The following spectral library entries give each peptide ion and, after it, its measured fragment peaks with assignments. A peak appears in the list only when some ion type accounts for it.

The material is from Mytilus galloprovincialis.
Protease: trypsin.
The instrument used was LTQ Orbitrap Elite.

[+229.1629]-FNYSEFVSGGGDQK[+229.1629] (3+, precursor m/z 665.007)
[120.081, 5263] F immonium;
[136.076, 764] Y immonium;
[145.061, 187] int(SG);
[187.108, 151] int(VS);
[202.082, 162] int(SGG);
[217.082, 186] int(SE);
[230.170, 1889] tag ion;
[287.099, 163] int(GGGD);
[376.276, 1914] y1;
[377.239, 538] b1;
[463.291, 157] a2;
[487.307, 898] y2-17;
[491.282, 1725] b2;
[504.334, 2099] y2;
[619.361, 422] y3;
[626.351, 782] a3;
[654.345, 1769] b3;
[676.384, 829] y4;
[713.380, 406] a4;
[723.367, 739] b4-18;
[733.405, 1109] y5;
[741.378, 2091] b4;
[790.425, 2080] y6;
[842.425, 3386] a5;
[852.412, 696] b5-18;
[870.420, 9999] b5;
[877.457, 3022] y7;
[976.524, 458] y8;
[989.490, 1409] a6;
[1017.487, 2868] b6
Confidence: 99%

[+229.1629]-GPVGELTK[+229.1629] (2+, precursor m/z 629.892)
[230.170, 9999] tag ion;
[254.149, 581] int(PVG);
[259.196, 659] a1;
[287.191, 2804] b1;
[376.275, 2479] y1;
[384.243, 480] b2;
[455.317, 2376] a3;
[477.322, 2813] y2;
[483.311, 2221] b3;
[540.332, 1221] b4;
[590.405, 2848] y3;
[641.382, 2236] a5;
[669.377, 4467] b5;
[754.462, 1022] a6;
[776.470, 4909] y5;
[782.460, 2593] b6;
[875.534, 780] y6;
[883.498, 1124] b7;
[972.590, 4035] y7;
[1258.778, 3494] p
Confidence: 99%